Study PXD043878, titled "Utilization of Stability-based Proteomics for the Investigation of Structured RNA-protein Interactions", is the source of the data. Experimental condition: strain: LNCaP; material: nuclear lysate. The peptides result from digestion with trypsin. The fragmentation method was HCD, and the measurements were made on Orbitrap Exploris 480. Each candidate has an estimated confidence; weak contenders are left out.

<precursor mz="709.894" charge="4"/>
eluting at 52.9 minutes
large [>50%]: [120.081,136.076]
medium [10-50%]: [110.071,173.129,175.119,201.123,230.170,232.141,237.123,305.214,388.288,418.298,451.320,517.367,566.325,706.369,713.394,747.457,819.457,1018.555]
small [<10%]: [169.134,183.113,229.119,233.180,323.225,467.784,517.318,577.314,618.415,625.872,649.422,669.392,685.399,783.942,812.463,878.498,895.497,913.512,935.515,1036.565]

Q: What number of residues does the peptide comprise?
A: A total of 21 residues.

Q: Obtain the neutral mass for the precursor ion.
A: With 1.00728 as the proton mass, (m/z − 1.00728) × 4 = 2835.547 Da.

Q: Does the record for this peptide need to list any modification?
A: Yes. Modification list: a TMTpro tag on the N-terminus and a TMTpro tag on K21.

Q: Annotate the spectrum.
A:
mz,ion
451.320,y1 +K(tmtpro)
649.422,y3 +PT
625.872,y9²⁺
669.392,y10²⁺ +S
783.942,y12²⁺ +TQ
819.457,y13²⁺ +A
418.298,b1 +(tmtpro)-L
517.367,b2 +V
618.415,b3 +T
747.457,b4 +E
878.498,b5 +M
935.515,b6 +G
1036.565,b7 +T
1018.555,b7-H2O
173.129,int(VT-CO)
183.113,int(VT-H2O)
201.123,int(VT)
136.076,imm(Y)
305.214,whole tag

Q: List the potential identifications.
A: {"(tmtpro)-LVTEMGTYATQSALSSSRPTK(tmtpro)": 0.99}

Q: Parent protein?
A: Coatomer subunit beta (COPB1, P53618), residues 514 to 534.

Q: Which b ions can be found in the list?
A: b1, b2, b3, b4, b5, b6 and b7.

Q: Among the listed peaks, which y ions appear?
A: y1, y3, y9, y10, y12 and y13.

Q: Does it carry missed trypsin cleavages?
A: None present.